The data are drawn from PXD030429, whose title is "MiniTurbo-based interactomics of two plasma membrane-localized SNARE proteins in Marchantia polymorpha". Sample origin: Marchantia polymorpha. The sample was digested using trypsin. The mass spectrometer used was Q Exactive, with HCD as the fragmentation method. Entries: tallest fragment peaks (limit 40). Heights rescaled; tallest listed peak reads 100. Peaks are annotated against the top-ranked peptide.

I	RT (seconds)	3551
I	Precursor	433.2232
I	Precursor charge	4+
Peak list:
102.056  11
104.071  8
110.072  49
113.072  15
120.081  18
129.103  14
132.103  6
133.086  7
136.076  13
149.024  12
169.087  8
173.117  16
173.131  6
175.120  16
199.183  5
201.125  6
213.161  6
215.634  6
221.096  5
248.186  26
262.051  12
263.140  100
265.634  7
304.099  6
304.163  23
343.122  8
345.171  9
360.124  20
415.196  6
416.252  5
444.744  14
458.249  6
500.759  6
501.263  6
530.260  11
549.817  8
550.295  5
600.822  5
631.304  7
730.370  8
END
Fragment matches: imm. E 102.056, imm. H 110.072, imm. Y 136.076, y(1) 175.120, y(4)^2+ 265.634, y(2) 304.163, b(3) 345.171, y(3)-H2O 415.196, b(4) 458.249, b(8)^2+ 500.759, b(8)^2+ 13C 501.263, y(4) 530.260, b(9)^2+ 550.295, b(10)^2+ 600.822, y(5) 631.304, y(6) 730.370
Sequence: GMRIEYLHVTPEER
Posterior probability: 0.99
Close rivals: none found
Modifications: none; Calculated mass: 1728.8617 Da; Mass error: +1.1 ppm; Cleavages seen: 7 of 13; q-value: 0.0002; Precursor neutral mass: 1728.864 Da